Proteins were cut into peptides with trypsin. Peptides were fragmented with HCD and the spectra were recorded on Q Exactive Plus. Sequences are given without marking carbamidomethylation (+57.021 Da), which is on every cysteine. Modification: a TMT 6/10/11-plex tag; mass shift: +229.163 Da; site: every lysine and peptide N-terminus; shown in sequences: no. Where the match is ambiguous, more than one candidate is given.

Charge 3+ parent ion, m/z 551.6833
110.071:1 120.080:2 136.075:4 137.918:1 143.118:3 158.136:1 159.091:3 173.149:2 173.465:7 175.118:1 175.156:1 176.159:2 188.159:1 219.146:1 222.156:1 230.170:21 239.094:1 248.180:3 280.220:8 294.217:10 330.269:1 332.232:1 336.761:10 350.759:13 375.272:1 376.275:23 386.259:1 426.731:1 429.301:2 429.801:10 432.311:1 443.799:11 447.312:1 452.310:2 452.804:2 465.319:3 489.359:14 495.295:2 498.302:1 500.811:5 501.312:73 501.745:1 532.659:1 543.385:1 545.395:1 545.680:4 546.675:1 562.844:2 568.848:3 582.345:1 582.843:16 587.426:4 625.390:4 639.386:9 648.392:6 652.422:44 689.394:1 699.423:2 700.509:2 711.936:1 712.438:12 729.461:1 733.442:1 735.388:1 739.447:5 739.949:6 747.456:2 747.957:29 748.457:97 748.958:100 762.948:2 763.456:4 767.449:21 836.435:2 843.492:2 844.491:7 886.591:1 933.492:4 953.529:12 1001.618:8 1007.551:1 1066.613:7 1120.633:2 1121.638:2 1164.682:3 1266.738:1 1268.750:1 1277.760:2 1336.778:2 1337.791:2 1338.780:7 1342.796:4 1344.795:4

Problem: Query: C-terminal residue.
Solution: K, lysine.

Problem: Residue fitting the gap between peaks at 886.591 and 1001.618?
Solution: The difference is 115.027, which corresponds to aspartate (D), residue mass 115.027.

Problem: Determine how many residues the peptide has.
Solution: 7 residues.

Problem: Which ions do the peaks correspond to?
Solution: 376.275 -> y1 | 489.359 -> y2 | 652.422 -> y3 | 767.449 -> y4 | 953.529 -> y5 | 1066.613 -> y6 | 587.426 -> b1 | 294.217 -> b1^2 | 700.509 -> b2 | 350.759 -> b2^2 | 886.591 -> b3 | 443.799 -> b3^2 | 1001.618 -> b4 | 501.312 -> b4^2 | 1164.682 -> b5 | 582.843 -> b5^2 | 1277.760 -> b6 | 639.386 -> b6^2 | 545.680 -> precursor-H2O^3 | 136.075 -> immonium Y | 159.091 -> immonium W | 230.170 -> tag ion

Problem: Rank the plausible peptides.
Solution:
  KLWDYIK 99%

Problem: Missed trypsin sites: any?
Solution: 1 found, after K1.

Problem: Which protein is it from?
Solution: DM2 domain-containing protein (CTHT_0000310, G0RXT4, Chaetomium thermophilum), residues 188 to 194.